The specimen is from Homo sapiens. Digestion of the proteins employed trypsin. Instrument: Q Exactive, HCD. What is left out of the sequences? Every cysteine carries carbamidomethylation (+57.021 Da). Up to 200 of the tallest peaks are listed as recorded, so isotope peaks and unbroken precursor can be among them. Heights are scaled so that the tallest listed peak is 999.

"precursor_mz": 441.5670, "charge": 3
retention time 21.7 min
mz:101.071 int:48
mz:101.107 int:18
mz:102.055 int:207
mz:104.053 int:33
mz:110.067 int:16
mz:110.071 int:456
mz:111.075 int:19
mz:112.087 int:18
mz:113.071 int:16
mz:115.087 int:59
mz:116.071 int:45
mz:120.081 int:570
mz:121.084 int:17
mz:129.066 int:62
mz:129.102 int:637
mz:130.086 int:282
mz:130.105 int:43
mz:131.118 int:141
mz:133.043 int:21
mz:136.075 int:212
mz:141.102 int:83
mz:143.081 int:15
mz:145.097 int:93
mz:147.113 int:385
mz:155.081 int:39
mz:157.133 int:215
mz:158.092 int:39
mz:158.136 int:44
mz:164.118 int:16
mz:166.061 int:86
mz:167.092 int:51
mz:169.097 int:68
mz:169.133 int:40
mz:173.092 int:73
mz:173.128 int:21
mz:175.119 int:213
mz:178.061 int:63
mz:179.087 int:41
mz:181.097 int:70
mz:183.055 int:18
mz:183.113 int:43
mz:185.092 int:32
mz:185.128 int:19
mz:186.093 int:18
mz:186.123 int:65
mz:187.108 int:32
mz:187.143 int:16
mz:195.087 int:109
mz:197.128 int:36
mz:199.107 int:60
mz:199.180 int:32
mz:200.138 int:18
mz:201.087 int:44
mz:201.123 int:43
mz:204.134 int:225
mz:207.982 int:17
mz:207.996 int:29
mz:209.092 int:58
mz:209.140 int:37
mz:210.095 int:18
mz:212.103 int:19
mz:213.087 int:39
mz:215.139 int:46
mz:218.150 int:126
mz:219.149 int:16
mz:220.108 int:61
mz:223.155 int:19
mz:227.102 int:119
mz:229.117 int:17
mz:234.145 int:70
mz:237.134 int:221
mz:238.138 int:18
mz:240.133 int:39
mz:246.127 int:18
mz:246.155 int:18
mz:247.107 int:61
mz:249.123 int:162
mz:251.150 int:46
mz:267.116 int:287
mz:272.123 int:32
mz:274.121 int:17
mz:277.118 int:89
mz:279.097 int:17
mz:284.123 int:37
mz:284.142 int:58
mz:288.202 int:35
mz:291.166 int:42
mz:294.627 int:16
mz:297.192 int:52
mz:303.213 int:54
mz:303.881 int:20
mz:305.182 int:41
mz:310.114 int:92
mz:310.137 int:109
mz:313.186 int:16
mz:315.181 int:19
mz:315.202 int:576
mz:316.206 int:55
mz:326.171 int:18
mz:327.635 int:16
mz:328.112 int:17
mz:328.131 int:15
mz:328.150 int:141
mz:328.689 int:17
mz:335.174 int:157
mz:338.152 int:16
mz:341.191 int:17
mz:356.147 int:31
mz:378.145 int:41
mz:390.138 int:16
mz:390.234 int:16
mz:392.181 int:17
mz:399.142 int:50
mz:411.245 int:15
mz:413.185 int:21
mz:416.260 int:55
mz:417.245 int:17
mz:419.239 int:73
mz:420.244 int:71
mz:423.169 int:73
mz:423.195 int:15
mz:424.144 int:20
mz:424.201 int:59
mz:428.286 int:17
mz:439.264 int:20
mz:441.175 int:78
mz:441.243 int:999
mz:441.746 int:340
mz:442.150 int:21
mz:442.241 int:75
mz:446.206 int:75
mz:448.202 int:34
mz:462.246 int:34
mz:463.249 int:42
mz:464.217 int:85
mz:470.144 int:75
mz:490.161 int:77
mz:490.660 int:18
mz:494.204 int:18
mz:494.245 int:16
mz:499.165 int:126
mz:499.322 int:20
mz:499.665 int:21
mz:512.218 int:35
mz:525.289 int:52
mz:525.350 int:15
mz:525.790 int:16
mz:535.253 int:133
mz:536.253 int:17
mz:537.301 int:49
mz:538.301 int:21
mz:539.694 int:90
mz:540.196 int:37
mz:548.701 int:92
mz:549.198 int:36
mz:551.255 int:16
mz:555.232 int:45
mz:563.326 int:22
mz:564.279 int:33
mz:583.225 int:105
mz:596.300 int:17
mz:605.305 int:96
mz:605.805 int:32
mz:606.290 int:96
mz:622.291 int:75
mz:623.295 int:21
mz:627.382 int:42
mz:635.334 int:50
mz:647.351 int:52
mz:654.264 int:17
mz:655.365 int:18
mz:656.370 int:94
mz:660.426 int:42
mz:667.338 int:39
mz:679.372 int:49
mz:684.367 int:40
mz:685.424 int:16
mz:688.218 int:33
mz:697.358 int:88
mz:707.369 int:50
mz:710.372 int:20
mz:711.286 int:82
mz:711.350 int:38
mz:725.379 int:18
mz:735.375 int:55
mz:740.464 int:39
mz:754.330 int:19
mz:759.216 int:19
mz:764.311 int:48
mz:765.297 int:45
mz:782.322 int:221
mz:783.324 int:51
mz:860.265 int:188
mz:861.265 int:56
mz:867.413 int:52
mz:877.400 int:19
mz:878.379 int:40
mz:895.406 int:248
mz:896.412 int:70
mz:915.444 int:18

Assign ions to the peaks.
101.071 (Q immonium); 101.107 (K immonium); 110.071 (H immonium); 111.075 (H immonium isotope); 129.102 (y1-H2O); 130.086 (y1-NH3); 130.105 (y1-H2O isotope); 133.043 (C(cam) immonium); 147.113 (y1); 200.138 (y2-H2O); 201.123 (y2-NH3); 218.150 (y2); 246.127 (a2); 274.121 (b2); 297.192 (y3-H2O); 310.114 (internal-GDH); 313.186 (internal-LQA); 315.202 (y3); 316.206 (y3 isotope); 423.195 (internal-GDHL); 428.286 (y4); 439.264 (y8^2+); 448.202 (b8^2+); 470.144 (internal-CGDH); 499.322 (y5); 525.289 (y10^2+); 525.790 (y10^2+ isotope); 555.232 (a5); 583.225 (b5); 596.300 (y11-H2O^2+); 605.305 (y11^2+); 605.805 (y11^2+ isotope); 627.382 (y6); 740.464 (y7); 867.413 (a8); 877.400 (b8-H2O); 878.379 (b8-NH3); 895.406 (b8); 896.412 (b8 isotope)

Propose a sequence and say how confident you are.
LCGDHLQAIPAK (prob. 99%)

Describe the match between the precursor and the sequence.
Theoretical m/z 441.5677; mass error -1.6 ppm.